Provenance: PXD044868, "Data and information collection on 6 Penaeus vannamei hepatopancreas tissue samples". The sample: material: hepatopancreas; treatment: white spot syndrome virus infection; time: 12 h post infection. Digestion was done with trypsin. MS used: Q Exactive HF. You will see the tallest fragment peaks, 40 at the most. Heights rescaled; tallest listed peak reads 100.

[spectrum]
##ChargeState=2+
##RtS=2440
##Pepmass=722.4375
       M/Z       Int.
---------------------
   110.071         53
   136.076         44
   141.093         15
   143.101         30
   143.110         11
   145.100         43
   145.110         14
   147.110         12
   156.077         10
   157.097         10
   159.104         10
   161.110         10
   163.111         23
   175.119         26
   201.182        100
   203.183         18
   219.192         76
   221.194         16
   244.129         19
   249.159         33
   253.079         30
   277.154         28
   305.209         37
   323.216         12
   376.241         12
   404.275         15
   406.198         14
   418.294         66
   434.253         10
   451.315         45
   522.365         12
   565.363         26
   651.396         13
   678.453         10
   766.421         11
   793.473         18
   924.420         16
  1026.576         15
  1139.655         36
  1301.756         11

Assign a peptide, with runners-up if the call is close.
(itraq8)-LFIDEAK(itraq8)
Confidence: very high, 99%

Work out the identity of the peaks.
451.315 -> y1, 651.396 -> y3, 766.421 -> y4, 1026.576 -> y6, 418.294 -> b1, 565.363 -> b2, 678.453 -> b3, 793.473 -> b4

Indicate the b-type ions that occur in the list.
b1, b2, b3 and b4.

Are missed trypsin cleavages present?
The peptide contains none.